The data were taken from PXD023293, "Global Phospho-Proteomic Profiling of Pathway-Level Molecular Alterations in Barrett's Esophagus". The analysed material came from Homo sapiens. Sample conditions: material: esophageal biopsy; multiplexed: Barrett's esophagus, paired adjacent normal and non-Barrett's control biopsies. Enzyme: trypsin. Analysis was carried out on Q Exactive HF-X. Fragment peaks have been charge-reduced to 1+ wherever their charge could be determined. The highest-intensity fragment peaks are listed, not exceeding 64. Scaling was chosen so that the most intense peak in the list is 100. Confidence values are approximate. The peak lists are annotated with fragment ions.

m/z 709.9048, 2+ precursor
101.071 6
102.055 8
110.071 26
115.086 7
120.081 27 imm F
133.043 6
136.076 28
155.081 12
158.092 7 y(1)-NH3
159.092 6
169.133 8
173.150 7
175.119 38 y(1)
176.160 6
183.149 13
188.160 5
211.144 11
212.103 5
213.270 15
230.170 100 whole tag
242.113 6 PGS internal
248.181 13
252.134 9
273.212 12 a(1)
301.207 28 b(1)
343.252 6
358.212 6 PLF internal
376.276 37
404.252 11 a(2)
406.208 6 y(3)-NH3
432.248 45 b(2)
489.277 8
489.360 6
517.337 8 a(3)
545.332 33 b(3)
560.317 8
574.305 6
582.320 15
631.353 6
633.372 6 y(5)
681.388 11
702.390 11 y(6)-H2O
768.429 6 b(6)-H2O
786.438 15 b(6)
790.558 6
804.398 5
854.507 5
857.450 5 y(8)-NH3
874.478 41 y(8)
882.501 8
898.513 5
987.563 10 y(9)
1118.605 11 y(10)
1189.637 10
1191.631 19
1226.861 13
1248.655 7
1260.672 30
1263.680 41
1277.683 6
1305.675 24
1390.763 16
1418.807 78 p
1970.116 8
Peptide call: [+229.1629]-AMLPGSPLFTR
Estimated confidence: high, 99%
Close rivals: none found
Theoretical neutral mass: 1417.7954 Da; Explained intensity: 51%; Bond coverage: 5 of 10; Species: Homo sapiens; Neutral mass: 1417.795 Da; Order not fixed by the main ion series: P4-S6, P7-T10